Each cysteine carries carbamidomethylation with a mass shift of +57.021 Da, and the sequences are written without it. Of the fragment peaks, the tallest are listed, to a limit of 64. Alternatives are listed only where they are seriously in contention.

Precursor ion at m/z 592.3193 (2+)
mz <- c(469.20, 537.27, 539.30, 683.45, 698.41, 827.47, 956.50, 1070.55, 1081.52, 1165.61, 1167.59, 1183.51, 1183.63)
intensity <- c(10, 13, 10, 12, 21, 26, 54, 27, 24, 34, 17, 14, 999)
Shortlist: {"LNEELK[+86.0368]SHK": "doubtful, 35%"}
Measured neutral mass: 1182.624 Da
Ion assignments: {"469.20": "b4-NH3+", "698.41": "y5+", "827.47": "y6+", "956.50": "y7+", "1070.55": "y8+", "1183.63": "prec+"}

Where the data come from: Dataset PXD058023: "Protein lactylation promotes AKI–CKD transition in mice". Sample from Mus musculus. Sample conditions: material: kidney. The digest was prepared with trypsin. Measurements were performed with timsTOF Pro as the instrument. The peak lists were processed by MaxQuant, which moves fragments of known charge to their 1+ m/z.